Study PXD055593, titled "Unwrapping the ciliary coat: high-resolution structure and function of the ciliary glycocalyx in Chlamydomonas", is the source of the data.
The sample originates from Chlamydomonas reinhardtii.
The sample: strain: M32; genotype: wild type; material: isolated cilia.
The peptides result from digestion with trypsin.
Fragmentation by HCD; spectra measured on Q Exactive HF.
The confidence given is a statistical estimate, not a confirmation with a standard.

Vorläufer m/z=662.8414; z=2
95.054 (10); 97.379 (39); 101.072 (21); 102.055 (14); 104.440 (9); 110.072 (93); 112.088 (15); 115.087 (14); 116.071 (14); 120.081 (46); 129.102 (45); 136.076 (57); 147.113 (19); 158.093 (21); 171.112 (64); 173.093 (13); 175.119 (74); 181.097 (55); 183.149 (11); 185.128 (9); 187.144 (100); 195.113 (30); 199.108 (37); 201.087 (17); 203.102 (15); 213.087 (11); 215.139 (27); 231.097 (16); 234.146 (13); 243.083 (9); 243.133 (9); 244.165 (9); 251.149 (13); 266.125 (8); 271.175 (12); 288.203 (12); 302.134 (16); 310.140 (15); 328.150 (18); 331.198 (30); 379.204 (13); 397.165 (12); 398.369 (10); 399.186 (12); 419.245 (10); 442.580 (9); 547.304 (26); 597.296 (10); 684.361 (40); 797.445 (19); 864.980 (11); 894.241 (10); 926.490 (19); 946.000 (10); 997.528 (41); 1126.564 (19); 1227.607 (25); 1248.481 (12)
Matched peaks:
* 101.072 = imm(Q)
* 102.055 = imm(E)
* 110.072 = imm(H)
* 112.088 = imm(R-17)
* 158.093 = y1-17
* 171.112 = a2
* 173.093 = EA-28 internal
* 175.119 = y1
* 181.097 = b2-18
* 199.108 = b2
* 201.087 = EA internal
* 203.102 = TE-28 internal
* 213.087 = TE-18 internal
* 215.139 = EL-28 internal
* 231.097 = TE internal
* 243.133 = EL internal
* 251.149 = LH internal
* 266.125 = HQ internal
* 271.175 = y2-17
* 288.203 = y2
* 302.134 = TEA internal
* 310.140 = b3-18
* 328.150 = b3
* 397.165 = HQM internal
* 399.186 = b4
* 419.245 = y3
* 547.304 = y4
* 684.361 = y5
* 797.445 = y6
* 926.490 = y7
* 997.528 = y8
* 1126.564 = y9
* 1227.607 = y10
Top hit: PTEAELHQMIR
Conf.: confident, 99%
Also possible: none close
Modified residues: none | Calculated mass: 1323.6605 Da | Error: +5.8 ppm | Matched intensity: 60% | Bonds covered: 10 of 10 | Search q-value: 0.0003 | Source protein: EF-hand domain-containing protein (CHLRE_03g178350v5, A0A2K3DXK0) | Residues: 51-61 | Taxon: Chlamydomonas reinhardtii | Precursor neutral mass: 1323.668 Da | Peptide ends: one end was not made by the enzyme